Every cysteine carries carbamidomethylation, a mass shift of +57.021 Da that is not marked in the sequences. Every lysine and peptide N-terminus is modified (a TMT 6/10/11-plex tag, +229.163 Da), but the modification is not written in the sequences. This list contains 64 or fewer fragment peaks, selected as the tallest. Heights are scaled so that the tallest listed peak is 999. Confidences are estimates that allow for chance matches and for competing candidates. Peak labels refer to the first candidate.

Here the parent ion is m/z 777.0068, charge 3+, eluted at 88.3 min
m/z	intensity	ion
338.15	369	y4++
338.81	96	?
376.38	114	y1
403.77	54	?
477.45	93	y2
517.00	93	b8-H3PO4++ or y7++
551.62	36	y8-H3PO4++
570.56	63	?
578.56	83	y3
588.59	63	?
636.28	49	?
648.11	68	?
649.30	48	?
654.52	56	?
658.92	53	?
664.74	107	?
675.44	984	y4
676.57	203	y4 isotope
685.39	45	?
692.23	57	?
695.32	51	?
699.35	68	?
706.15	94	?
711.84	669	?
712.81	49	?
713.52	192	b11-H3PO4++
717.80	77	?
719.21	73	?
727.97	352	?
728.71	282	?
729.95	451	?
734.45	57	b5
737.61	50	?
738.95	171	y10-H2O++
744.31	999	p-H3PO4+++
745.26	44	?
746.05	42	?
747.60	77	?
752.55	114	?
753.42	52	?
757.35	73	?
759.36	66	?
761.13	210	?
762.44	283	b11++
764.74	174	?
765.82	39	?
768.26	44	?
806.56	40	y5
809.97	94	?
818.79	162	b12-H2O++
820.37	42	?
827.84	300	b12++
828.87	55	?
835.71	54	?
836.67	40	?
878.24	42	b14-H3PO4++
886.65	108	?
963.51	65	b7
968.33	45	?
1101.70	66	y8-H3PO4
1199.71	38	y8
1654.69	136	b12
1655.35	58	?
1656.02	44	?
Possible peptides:
* SENSSTQS(ph)S(ph)PEMPTTK - strong
* SENSST(ph)QSS(ph)PEMPTTK - very weak
Mods: phosphorylation on S8 and phosphorylation on S9 | Chemical formula: C83[13C]8H153N21[15N]2O41P2S | Calculated monoisotopic mass: 2327.9999 Da | Explained intensity: 50% | Protein's organism: Mus musculus | Neutral mass: 2327.999 Da | Order not fixed by the main ion series: S1-S5, T6-Q7, S9-E11

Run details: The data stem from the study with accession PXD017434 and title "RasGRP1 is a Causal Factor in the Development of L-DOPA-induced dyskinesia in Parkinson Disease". The specimen is from Mus musculus. Sample details: material: striatum; treatment: L-DOPA; extract: phosphopeptide enrichment (Fe-NTA). Protein digestion was performed with trypsin. Fragmentation by CID; spectra measured on Orbitrap Fusion. Fragment m/z values are accurate only to about 0.5.